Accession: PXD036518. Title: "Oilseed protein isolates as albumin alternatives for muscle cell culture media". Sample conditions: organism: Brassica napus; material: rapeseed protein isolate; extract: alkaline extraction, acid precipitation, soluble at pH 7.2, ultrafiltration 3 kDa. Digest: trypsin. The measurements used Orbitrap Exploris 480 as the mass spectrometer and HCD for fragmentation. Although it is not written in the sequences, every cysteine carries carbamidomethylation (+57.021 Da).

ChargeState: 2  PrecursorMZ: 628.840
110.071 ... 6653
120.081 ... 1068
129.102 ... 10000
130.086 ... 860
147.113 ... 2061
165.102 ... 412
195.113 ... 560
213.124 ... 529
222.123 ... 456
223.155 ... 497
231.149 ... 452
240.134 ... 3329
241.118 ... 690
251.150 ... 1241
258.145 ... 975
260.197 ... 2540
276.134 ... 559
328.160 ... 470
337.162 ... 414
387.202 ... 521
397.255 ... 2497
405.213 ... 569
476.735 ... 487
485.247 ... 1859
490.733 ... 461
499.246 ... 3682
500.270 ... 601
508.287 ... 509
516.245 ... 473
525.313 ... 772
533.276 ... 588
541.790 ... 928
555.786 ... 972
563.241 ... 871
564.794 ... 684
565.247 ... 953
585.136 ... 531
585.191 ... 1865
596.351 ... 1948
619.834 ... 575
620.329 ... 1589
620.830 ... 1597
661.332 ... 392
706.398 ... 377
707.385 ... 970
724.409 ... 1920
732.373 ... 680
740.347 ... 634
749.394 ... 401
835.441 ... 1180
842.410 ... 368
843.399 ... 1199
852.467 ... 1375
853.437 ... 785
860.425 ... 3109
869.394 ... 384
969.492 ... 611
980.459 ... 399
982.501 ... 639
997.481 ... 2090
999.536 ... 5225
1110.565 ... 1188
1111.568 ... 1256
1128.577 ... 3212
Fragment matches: 129.102 is y1-H2O, 110.071 is imm(H), 999.536 is y8, 499.246 is b8++, 240.134 is b2-H2O, 1128.577 is y9, 860.425 is b7, 260.197 is y2, 397.255 is y3, 997.481 is b8, 147.113 is y1, 596.351 is y5, 724.409 is y6, 620.830 is parent-NH3++ M+1, 620.329 is parent-NH3++, 852.467 is y7, 1111.568 is b9 M+1, 251.150 is int. HL, 843.399 is b7-NH3, 1110.565 is b9, 835.441 is y7-NH3, 120.081 is imm(F), 258.145 is b2, 555.786 is b9++, 707.385 is y6-NH3, 130.086 is y1-NH3, 525.313 is y4, 241.118 is b2-NH3, 564.794 is y9++, 732.373 is b6, 982.501 is y8-NH3, 969.492 is a8, 500.270 is y8++, 533.276 is b4, 619.834 is parent-H2O++, 405.213 is b3, 276.134 is int. FQ, 387.202 is b3-H2O, 508.287 is y4-NH3, 223.155 is int. HL-CO, 516.245 is b4-NH3, 328.160 is int. QQA, 490.733 is b8-NH3++, 337.162 is int. AQH, 980.459 is b8-NH3, 661.332 is b5, 842.410 is b7-H2O
Peptide matches:
1. KEFQQAQHLK 0.99
Chemical formula: C56H89N17O16; Matched intensity: 86%; Bond coverage: 9 of 9; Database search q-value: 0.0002; Measured neutral mass: 1255.665 Da; Order taken from the database: none